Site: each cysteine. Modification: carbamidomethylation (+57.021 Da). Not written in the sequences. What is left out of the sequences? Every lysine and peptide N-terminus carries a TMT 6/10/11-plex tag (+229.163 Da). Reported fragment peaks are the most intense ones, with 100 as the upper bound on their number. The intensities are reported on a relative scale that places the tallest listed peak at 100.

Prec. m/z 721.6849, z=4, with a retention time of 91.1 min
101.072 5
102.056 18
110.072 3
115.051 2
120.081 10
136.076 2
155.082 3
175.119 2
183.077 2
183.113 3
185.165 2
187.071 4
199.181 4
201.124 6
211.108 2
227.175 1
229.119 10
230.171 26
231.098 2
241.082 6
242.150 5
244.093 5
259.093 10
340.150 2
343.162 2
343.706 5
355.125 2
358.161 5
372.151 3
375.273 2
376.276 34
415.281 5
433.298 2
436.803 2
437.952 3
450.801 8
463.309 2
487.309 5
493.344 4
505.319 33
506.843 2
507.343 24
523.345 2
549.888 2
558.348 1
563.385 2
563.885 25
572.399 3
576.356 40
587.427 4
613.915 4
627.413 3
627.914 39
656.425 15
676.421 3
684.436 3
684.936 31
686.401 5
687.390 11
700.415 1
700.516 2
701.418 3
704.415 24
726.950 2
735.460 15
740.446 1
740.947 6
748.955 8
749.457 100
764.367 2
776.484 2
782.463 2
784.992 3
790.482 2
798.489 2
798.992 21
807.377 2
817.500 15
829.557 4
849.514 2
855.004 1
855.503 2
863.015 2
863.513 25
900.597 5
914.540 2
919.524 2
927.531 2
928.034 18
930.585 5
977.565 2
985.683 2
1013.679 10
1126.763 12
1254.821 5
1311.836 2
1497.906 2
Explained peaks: immonium Q = 101.072; immonium E = 102.056; int. GG = 115.051; int. GE = 187.071; int. LL-CO = 199.181; int. EV-CO = 201.124; int. EV-H2O = 211.108; int. LL = 227.175; int. EV = 229.119; cleaved tag = 230.171; int. EE-CO = 231.098; int. EE-H2O = 241.082; int. LQ = 242.150; int. GGE = 244.093; int. EE = 259.093; int. EVE-H2O = 340.150; int. GGEV = 343.162; y4-H2O++ = 343.706; int. EVE = 358.161; int. QGGE = 372.151; y1 = 376.276; b3++ = 415.281; b4++ = 450.801; y2-H2O = 487.309; y2 = 505.319; b5++ = 507.343; y3-H2O = 558.348; b6++ = 563.885; y3 = 576.356; b1 = 587.427; b7++ = 627.914; b8++ = 656.425; b9-NH3++ = 676.421; b9++ = 684.936; y4-H2O = 686.401; y4-NH3 = 687.390; b2 = 700.516; y4 = 704.415; b10-H2O++ = 740.446; b10-NH3++ = 740.947; b10++ = 749.457; b11-NH3++ = 790.482; b11++ = 798.992; y5 = 817.500; b3 = 829.557; b12-NH3++ = 855.004; b12-NH3++ isotope = 855.503; b12++ = 863.513; b4 = 900.597; b13-NH3++ = 919.524; b13++ = 928.034; y6 = 930.585; b14++ = 977.565; a5 = 985.683; b5 = 1013.679; b6 = 1126.763; b7 = 1254.821; b8 = 1311.836; b10 = 1497.906
Proposed peptide: KLEALLQGGEVEEVILQAEK (prob. 99%)
Modified residues: only the fixed ones
Formula: C121[13C]12H226N27[15N]3O39
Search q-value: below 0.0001
Species: Mus musculus
Neutral mass: 2882.710 Da
Order not shown by the fragments: none

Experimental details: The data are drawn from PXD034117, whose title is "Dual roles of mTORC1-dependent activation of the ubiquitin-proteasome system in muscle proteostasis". This sample is of Mus musculus origin. The sample: material: skeletal muscle. The protease here was trypsin. MS/MS acquired on Q Exactive HF.